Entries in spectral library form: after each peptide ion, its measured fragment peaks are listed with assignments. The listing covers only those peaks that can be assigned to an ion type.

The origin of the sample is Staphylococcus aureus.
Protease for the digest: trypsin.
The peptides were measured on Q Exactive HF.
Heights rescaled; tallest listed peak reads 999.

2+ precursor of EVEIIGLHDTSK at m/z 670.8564
102.055 / 380 <a1+> | 110.072 / 470 <immonium H> | 129.102 / 633 <y1-H2O+> | 130.086 / 158 <y1-NH3+>
147.113 / 191 <y1+> | 201.124 / 999 <a2+> | 211.108 / 478 <b2-H2O+> | 215.139 / 239 <EI-CO internal>
225.124 / 120 <EI-H2O internal> | 229.118 / 463 <b2+> | 243.134 / 155 <EI internal> | 253.093 / 232 <HD internal>
308.172 / 117 <GLH internal> | 335.193 / 118 <y3+> | 340.150 / 280 <b3-H2O+> | 358.161 / 479 <b3+>
423.199 / 171 <GLHD internal> | 450.220 / 196 <y4+> | 587.278 / 335 <y5+> | 757.384 / 534 <y7+>
870.468 / 374 <y8+>
P(correct): 99%

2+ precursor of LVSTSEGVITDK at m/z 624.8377
129.102 / 92 <y1-H2O+> | 130.086 / 50 <y1-NH3+> | 147.113 / 114 <y1+> | 161.092 / 45 <ST-CO internal>
171.077 / 61 <ST-H2O internal> | 185.165 / 999 <a2+> | 187.108 / 34 <VS internal> | 189.087 / 61 <ST internal>
213.160 / 276 <b2+> | 217.082 / 48 <SE internal> | 262.140 / 120 <y2+> | 274.103 / 69 <SEG internal>
282.181 / 30 <b3-H2O+> | 300.192 / 31 <b3+> | 345.177 / 77 <y3-H2O+> | 363.187 / 284 <y3+>
373.172 / 85 <SEGV internal> | 458.261 / 42 <y4-H2O+> | 476.272 / 226 <y4+> | 575.340 / 35 <y5+>
632.362 / 150 <y6+> | 761.404 / 62 <y7+> | 848.437 / 115 <y8+> | 949.484 / 43 <y9+>
1036.516 / 206 <y10+>
P(correct): 99%